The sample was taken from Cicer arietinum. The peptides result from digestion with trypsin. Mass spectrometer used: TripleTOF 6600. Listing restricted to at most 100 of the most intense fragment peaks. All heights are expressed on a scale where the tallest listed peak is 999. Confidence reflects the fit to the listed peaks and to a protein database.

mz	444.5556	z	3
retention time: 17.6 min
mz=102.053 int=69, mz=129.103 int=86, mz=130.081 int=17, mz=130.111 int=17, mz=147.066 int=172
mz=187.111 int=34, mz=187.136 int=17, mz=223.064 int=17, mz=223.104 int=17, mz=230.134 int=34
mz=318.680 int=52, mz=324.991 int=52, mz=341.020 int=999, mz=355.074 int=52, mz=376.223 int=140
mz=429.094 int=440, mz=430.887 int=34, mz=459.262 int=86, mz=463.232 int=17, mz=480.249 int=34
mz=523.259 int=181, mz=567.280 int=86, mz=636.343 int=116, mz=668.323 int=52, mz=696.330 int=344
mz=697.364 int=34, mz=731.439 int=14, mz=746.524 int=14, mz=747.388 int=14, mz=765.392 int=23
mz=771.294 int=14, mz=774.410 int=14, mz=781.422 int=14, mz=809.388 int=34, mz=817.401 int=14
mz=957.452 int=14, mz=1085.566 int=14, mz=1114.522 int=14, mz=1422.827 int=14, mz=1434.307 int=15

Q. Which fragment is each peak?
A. 376.223 y4, 523.259 y5, 636.343 y6, 318.680 y6(2+), 765.392 y7, 480.249 b4, 567.280 b5, 696.330 b6, 1114.522 b10, 129.103 y1-H2O, 459.262 y5-CH4SO, 747.388 y7-H2O, 463.232 b4-NH3

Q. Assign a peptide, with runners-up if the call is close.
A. KYSTSELM[Oxidation]ASAK - secure

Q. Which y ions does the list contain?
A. y4, y5, y6 and y7.

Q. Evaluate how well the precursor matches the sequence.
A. The calculated m/z is 444.5552, so the error is +0.8 ppm.